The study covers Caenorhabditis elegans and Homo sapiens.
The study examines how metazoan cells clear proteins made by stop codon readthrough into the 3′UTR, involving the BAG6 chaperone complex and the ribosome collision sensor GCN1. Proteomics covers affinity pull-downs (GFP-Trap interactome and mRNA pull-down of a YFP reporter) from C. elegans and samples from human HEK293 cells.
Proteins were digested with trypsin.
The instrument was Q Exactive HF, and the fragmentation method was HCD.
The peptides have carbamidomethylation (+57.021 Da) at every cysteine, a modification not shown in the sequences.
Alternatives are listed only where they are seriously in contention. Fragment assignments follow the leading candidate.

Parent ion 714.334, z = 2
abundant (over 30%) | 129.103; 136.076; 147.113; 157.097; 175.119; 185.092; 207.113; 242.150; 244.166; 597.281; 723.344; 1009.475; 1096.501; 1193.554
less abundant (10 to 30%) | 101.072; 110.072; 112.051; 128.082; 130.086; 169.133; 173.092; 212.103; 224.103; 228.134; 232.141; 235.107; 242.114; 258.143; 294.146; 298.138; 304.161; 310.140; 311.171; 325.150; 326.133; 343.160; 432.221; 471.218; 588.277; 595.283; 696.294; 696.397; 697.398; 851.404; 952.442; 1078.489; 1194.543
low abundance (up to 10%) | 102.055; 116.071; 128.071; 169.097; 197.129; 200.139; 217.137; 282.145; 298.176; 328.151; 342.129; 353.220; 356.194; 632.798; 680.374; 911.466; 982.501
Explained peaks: 175.12 = y1 +R; 304.16 = y2 +E; 432.22 = y3 +Q; 595.28 = y4 +Y; 723.34 = y5 +Q; 851.40 = y6 +Q; 952.44 = y7 +T; 1009.48 = y8 +G; 1096.50 = y9 +S; 1193.55 = y10 +P; 597.28 = y10²⁺; 632.80 = y11²⁺ +A; 235.11 = b2 +YA; 1078.49 = y9-H2O; 588.28 = y10-H2O²⁺; 207.11 = a2; 157.10 = int PS-CO; 169.10 = int AP; 185.09 = int PS; 224.10 = int PSG-H2O; 242.11 = int PSG; 343.16 = int PSGT; 471.22 = int PSGTQ; 101.07 = immonium Q; 102.06 = immonium E; 136.08 = immonium Y
Assignment: YAPSGTQQYQER
Probability correct: 0.99
Modified residues: none | Elemental formula: C61H90N18O22 | Calculated mass: 1426.6477 Da | Share of listed intensity explained: 56% | Bonds covered: 11 of 11 | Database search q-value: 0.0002 | From protein: Fibronectin type-III domain-containing protein (let-805, Q9UB28)